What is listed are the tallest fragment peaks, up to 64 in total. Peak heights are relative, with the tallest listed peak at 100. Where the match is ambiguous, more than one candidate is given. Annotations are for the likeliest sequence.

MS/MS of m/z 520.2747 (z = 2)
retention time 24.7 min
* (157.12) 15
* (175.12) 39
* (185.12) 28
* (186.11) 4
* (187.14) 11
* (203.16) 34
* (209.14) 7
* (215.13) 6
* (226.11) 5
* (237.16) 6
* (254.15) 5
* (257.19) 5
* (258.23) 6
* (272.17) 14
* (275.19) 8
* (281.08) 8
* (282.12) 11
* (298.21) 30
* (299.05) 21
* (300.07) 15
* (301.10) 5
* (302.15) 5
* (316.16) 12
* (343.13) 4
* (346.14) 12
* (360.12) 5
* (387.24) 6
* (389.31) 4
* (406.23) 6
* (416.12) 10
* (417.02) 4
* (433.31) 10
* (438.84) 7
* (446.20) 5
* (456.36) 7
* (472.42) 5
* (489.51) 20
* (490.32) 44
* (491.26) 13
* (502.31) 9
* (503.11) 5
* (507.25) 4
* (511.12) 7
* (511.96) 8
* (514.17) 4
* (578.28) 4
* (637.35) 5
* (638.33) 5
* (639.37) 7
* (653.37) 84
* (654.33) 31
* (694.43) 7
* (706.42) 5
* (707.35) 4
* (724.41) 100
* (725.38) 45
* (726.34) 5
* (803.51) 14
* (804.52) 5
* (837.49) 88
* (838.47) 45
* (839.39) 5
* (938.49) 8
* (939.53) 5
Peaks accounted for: 275.19 is y2, 346.14 is y3, 433.31 is y4, 490.32 is y5, 653.37 is y6, 724.41 is y7, 837.49 is y8, 938.49 is y9, 203.16 is b2, 316.16 is b3, 387.24 is b4, 694.43 is b7, 257.19 is y2-H2O, 258.23 is y2-NH3, 706.42 is y7-H2O, 185.12 is b2-H2O, 298.21 is b3-H2O, 175.12 is a2, 491.26 is y5 M+1, 654.33 is y6 M+1, 725.38 is y7 M+1, 838.47 is y8 M+1, 939.53 is y9 M+1
Match: TTLAYGSAQK (0.99)
Calculated mass: 1038.5346 Da; Precursor mass error: +0.3 ppm; Matched intensity: 69%; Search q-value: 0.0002; Neutral mass: 1038.535 Da; Order not shown by the fragments: Q9-K10

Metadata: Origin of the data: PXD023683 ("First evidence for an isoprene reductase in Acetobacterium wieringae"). Sample details: organism: enrichment culture (Acetobacterium wieringae and Comamonas sp.); material: cells; medium: H2/bicarbonate minimal medium; treatment: no isoprene; time: 10 days. The enzyme used for digestion was trypsin. Spectra from Orbitrap Fusion Lumos, fragmentation method HCD. MS2 resolution: low (0.5 m/z tolerance).